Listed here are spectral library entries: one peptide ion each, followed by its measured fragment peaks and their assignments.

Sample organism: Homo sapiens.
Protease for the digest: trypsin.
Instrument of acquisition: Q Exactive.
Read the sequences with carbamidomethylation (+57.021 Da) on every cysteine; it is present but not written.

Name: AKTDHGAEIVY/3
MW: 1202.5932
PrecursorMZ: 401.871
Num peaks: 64
110.071 7 imm. H
119.049 8
123.044 13
129.102 35
130.086 4
136.062 38
136.075 86 imm. Y
141.102 13
147.044 10
147.112 13
165.054 77
169.097 14
182.081 100 y1
183.149 6
186.123 4
211.144 9
226.154 12
240.617 5
244.165 76
255.157 18
266.149 7
267.115 29
277.143 13 b5(2+)
284.142 4
315.202 11
339.678 6
341.167 6 b7(2+)
370.170 4
375.200 4
381.212 4
383.174 5
391.691 6
395.168 5 internal-HGAE
396.685 8 b8-H2O(2+)
405.690 34 b8(2+)
412.255 43
413.183 4
432.713 7
439.723 8
448.233 20
462.231 13 b9(2+)
480.226 14
482.194 6
509.308 39
537.245 6
545.292 10
553.276 8 b5
563.261 6
566.326 4
581.274 17
593.312 5
610.364 6
611.238 16
681.329 7 b7
694.359 7
724.330 7
782.375 4 a8
792.365 6 b8-H2O
810.371 47 b8
846.411 4
895.457 5 a9
909.436 4
923.458 21 b9
992.519 5
Estimated probability: 98%